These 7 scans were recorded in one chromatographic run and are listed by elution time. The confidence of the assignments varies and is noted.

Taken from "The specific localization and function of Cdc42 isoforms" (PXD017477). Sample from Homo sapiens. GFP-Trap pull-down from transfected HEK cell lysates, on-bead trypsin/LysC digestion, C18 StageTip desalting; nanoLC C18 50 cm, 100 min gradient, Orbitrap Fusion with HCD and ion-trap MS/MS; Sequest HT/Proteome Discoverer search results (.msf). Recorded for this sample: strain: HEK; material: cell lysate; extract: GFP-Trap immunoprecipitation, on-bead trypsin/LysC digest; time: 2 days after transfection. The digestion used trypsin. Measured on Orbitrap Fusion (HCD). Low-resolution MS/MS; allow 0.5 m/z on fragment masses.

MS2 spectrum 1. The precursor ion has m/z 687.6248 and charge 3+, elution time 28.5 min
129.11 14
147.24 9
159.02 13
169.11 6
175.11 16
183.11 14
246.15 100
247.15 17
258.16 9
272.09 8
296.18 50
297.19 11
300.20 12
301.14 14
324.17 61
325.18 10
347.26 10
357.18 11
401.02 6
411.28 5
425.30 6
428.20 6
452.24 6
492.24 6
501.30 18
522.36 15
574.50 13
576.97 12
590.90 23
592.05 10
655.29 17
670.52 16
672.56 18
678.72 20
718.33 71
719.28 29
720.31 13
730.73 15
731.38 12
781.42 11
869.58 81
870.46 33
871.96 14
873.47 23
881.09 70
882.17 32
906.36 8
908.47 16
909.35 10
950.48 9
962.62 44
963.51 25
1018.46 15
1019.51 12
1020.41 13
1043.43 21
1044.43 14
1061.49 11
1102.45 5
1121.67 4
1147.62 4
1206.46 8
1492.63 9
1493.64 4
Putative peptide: HWGAGWD[Dehydrated]GGHHYPEMDAR, 0.85
PTMs: dehydration on D7; Intensity explained: 51%; Source protein: Cdc42 effector protein 1 (CDC42EP1, Q00587)
Annotated peaks:
mz,ion
175.11,y1
246.15,y2
492.24,y4
718.33,y6
1018.46,y8
869.58,y16++
962.62,y17++
324.17,b2
452.24,b4
425.30,b8++
906.36,b9
1043.43,b10
522.36,b10++
590.90,b11++
672.56,b12++
908.47,b16++
296.18,a2
159.02,immonium W
719.28,y6 isotope
1019.51,y8 isotope
1044.43,b10 isotope

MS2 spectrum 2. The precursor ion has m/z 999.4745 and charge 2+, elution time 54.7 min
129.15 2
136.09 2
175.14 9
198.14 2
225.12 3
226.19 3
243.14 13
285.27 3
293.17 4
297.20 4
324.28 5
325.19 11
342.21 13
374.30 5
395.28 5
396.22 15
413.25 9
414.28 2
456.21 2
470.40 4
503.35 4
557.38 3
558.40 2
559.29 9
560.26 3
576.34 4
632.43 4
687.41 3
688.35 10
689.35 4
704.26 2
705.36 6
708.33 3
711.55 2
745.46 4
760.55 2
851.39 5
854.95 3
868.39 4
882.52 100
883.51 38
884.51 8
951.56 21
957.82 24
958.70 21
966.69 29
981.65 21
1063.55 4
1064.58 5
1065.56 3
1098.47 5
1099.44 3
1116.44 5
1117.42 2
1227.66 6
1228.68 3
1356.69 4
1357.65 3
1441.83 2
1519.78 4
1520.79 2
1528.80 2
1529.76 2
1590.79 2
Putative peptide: QNVAYEYLC[+31.9898]HLEEAKR, 0.40
Annotated peaks:
mz,ion
175.14,y1
374.30,y3
503.35,y4
632.43,y5
745.46,y6
882.52,y7
243.14,b2
342.21,b3
413.25,b4
576.34,b5
705.36,b6
868.39,b7
981.65,b8
1116.44,b9
285.27,y2-H2O
225.12,b2-H2O
324.28,b3-H2O
325.19,b3-NH3
395.28,b4-H2O
396.22,b4-NH3
559.29,b5-NH3
687.41,b6-H2O
688.35,b6-NH3
851.39,b7-NH3
1098.47,b9-H2O
136.09,immonium Y
414.28,b4 isotope
560.26,b5-NH3 isotope
689.35,b6-NH3 isotope
883.51,y7 isotope
1117.42,b9 isotope

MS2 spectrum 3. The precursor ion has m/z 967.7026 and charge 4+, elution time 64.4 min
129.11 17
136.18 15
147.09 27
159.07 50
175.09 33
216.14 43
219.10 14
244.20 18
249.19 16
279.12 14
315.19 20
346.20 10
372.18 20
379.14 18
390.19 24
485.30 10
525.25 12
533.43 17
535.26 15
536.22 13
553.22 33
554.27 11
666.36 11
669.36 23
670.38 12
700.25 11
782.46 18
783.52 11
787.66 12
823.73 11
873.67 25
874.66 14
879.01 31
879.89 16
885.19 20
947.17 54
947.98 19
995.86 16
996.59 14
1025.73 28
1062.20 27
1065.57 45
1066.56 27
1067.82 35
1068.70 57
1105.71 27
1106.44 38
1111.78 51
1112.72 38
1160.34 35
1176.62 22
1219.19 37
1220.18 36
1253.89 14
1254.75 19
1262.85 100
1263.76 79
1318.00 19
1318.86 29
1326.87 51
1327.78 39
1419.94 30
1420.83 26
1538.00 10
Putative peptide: SSSQYIESFWQSSQSQNFTAHDKQPSVLSSGYQK with an M+1 precursor, 0.85
PTMs: none; Intensity explained: 54%; Source protein: Torsin-1A-interacting protein 1 (TOR1AIP1, Q5JTV8)
Annotated peaks:
mz,ion
147.09,y1
669.36,y6
782.46,y7
1065.57,y10
533.43,y10++
787.66,y14++
873.67,y16++
947.17,y17++
1111.78,y20++
1219.19,y22++
1262.85,y23++
1326.87,y24++
1419.94,y25++
1105.71,y29+++
1160.34,y30+++
175.09,b2
390.19,b4
553.22,b5
666.36,b6
129.11,y1-H2O
1176.62,y11-NH3
244.20,b3-H2O
372.18,b4-H2O
535.26,b5-H2O
525.25,a5
1067.82,y19++ or y28+++
136.18,immonium Y
159.07,immonium W
554.27,b5 isotope
670.38,y6 isotope
783.52,y7 isotope
1066.56,y10 isotope

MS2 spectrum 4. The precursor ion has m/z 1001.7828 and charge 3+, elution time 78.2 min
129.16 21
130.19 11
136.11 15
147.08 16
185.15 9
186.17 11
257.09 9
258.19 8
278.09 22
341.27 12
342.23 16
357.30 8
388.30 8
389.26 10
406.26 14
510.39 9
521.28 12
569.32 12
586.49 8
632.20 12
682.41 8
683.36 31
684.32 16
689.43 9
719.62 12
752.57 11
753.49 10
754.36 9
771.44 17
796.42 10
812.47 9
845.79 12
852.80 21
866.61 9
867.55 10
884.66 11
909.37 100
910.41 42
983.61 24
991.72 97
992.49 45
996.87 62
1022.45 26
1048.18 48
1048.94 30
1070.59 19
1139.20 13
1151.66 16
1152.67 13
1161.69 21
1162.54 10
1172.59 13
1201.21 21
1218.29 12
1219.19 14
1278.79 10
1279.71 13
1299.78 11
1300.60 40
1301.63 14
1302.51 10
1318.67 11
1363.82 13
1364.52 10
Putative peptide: unassigned

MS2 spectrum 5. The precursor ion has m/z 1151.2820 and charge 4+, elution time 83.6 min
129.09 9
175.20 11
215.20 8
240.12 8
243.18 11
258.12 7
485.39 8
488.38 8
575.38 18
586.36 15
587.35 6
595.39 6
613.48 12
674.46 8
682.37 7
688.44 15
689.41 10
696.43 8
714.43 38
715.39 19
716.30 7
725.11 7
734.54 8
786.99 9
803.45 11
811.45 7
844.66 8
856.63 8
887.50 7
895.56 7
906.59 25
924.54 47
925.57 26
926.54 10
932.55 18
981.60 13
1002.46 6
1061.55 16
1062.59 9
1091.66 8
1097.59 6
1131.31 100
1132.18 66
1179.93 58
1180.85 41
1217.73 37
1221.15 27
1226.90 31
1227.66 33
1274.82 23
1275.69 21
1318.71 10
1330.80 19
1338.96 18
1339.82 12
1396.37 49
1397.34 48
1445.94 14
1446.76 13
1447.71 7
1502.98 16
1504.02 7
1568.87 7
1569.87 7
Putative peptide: IEEKLTPLPEDNSMNVDQDGDPSDRMEVQ[Deamidated]EQEEDISSLIR, 0.45 or IEEKLTPLPEDNSMNVDQ[Deamidated]DGDPSDRMEVQEQEEDISSLIR, 0.15 or IEEKLTPLPEDNSMNVDQDGDPSDRMEVQEQ[Deamidated]EEDISSLIR, 0.05
Too few site-determining ions to place the modification firmly.
Annotated peaks for the first candidate:
mz,ion
175.20,y1
488.38,y4
575.38,y5
688.44,y6
803.45,y7
932.55,y8
1061.55,y9
1318.71,y11
1217.73,y21++
1338.96,y23++
1396.37,y24++
1445.94,y25++
1502.98,y26++
1002.46,y26+++
1568.87,y27++
1226.90,y32+++
243.18,b2
613.48,b5
714.43,b6
811.45,b7
924.54,b8
856.63,b15++
696.43,b6-H2O
906.59,b8-H2O
215.20,a2
1330.80,y35+++ or y23-NH3++
715.39,b6 isotope
925.57,b8 isotope
1062.59,y9 isotope

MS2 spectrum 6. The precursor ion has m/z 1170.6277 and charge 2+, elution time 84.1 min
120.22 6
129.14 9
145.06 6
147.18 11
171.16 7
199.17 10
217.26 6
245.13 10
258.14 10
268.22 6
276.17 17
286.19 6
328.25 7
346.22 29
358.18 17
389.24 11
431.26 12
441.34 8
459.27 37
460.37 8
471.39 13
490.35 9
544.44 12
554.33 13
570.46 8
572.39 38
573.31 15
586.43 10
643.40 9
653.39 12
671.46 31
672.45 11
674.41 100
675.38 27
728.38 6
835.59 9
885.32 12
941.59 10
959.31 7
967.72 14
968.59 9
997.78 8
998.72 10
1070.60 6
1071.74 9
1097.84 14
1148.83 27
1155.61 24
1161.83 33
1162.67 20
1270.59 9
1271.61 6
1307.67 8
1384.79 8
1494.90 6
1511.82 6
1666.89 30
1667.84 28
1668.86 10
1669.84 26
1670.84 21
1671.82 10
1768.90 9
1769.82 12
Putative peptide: TPFLLVGTQIDLRDD[Dehydrated]PSTIEK, 0.40 or TPFLLVGTQIDLRD[Dehydrated]DPSTIEK, 0.40
Too few site-determining ions to place the modification firmly.
Source protein: Cell division control protein 42 homolog (CDC42, P60953)
Annotated peaks for the first candidate:
mz,ion
147.18,y1
276.17,y2
389.24,y3
490.35,y4
674.41,y6
1155.61,y10
1270.59,y11
1511.82,y13
1669.84,y15
835.59,y15++
1768.90,y16
885.32,y16++
941.59,y17++
1071.74,y19++
199.17,b2
346.22,b3
459.27,b4
572.39,b5
671.46,b6
728.38,b7
1070.60,b10
1666.89,b15
1097.84,b20++
129.14,y1-H2O
258.14,y2-H2O
1494.90,y13-NH3
328.25,b3-H2O
441.34,b4-H2O
554.33,b5-H2O
653.39,b6-H2O
171.16,a2
431.26,a4
544.44,a5
643.40,a6
1161.83,precursor-H2O++
120.22,immonium F
460.37,b4 isotope
573.31,b5 isotope
672.45,b6 isotope
675.38,y6 isotope
1271.61,y11 isotope
1667.84,b15 isotope
1670.84,y15 isotope
1769.82,y16 isotope

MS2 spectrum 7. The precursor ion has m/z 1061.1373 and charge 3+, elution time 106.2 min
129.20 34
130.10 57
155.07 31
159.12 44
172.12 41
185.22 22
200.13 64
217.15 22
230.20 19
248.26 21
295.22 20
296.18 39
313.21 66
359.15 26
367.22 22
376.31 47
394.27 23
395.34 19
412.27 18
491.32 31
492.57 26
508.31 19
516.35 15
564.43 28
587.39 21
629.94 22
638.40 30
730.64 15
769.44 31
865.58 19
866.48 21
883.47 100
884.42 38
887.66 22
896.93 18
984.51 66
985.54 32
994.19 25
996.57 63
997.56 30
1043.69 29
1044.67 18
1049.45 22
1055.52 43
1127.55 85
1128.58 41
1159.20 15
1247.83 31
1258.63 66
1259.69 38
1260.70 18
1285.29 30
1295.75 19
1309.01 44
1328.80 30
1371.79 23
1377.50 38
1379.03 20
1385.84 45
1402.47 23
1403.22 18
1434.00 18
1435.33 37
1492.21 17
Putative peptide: unknown